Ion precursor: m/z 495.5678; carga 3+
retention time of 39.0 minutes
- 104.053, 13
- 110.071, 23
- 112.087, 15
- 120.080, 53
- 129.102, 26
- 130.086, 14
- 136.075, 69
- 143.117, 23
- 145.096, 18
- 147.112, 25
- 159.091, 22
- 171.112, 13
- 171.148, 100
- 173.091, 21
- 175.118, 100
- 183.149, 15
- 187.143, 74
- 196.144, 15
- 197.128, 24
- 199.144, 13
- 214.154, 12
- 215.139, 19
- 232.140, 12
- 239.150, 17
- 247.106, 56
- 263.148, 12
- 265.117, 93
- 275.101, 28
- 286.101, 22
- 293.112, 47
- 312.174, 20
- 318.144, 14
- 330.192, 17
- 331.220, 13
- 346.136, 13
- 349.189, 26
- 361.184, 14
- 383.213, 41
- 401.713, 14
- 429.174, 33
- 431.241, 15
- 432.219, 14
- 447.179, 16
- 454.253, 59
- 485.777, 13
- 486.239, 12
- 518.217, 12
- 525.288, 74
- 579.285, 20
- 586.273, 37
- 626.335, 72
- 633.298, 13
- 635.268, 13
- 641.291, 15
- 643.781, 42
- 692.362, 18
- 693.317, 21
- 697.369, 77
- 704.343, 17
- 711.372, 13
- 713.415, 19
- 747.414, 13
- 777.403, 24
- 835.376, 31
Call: VVDSTMMFNERR [0.99]
Precursor mass error: -6.5 ppm
Matched intensity: 27%
Backbone bonds with an ion: 7 of 11
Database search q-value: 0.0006
Protein's organism: Nitrospira moscoviensis
Precursor neutral mass: 1483.682 Da
Order not shown by the fragments: S4-M6, F8-E10
Ion assignments: [(175.118, "y1"), (331.220, "y2"), (361.184, "y5 2+"), (586.273, "y9 2+"), (643.781, "y10 2+"), (693.317, "y11 2+"), (199.144, "b2"), (633.298, "b6"), (704.343, "y5-NH3"), (835.376, "y6-NH3"), (635.268, "y10-NH3 2+"), (171.148, "a2"), (104.053, "M immonium"), (112.087, "R-NH3 immonium"), (120.080, "F immonium")]

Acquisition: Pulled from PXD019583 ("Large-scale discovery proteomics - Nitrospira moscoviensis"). Sampled organism(s): Nitrospira moscoviensis. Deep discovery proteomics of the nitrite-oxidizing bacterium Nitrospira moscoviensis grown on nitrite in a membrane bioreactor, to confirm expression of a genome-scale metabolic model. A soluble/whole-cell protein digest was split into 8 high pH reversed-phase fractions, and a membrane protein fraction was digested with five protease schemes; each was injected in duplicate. Sample details: run type: fraction series; strain: M-1; genome: NZ_CP011801.1; material: cells; medium: NOB mineral salts medium with nitrite; setting: membrane bioreactor, steady state; extract: soluble protein fraction, high pH reversed-phase fractionated; fraction: high pH fraction 5. Proteolytic enzyme: trypsin. The experiment used Q Exactive as its mass spectrometer.